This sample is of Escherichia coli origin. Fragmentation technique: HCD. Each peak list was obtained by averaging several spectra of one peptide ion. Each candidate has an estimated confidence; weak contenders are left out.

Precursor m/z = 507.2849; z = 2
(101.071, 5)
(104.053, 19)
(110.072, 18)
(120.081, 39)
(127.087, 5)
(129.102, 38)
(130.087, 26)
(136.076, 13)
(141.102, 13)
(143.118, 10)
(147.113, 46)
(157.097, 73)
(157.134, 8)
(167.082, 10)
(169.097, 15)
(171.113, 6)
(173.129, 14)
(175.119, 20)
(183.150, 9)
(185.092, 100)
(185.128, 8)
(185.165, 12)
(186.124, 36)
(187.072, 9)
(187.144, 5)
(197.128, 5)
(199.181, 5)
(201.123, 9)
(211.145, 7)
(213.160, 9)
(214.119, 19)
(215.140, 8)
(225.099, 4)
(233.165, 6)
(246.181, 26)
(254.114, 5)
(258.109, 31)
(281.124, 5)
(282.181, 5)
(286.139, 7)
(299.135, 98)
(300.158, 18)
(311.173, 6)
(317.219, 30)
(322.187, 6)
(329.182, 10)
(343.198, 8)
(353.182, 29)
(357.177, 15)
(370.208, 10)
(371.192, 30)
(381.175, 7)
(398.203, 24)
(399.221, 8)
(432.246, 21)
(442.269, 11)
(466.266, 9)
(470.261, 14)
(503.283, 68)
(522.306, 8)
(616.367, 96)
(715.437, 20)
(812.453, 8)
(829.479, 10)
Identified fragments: y1-H2O 129.102, y1-NH3 130.087, int. AV-CO 143.118, y1 147.113, a2 157.097, int. LA-CO 157.134, b2-H2O 167.082, int. AV 171.113, b2 185.092, int. LA 185.128, int. VL-CO 185.165, int. VN-CO 186.124, int. AD 187.072, int. VL 213.160, int. VN 214.119, y2 246.181, int. ADA 258.109, b3-H2O 281.124, int. DAV 286.139, b3 299.135, int. LAD 300.158, y3 317.219, int. ADAV 357.177, a4 370.208, int. LADA 371.192, b4-NH3 381.175, b4 398.203, int. VLAD 399.221, y4 432.246, y5 503.283, y6 616.367, y7 715.437, y8-NH3 812.453, y8 829.479
Ranking:
1. [Formyl]-GVNVLADAVK - 99%
Modifications: formylation on the N-terminus | Elemental formula: C44H76N12O15 | Monoisotopic mass: 1012.5553 Da | Intensity explained: 74% | Backbone bonds with an ion: 8 of 9 | Stretches of unproven order: G1-V2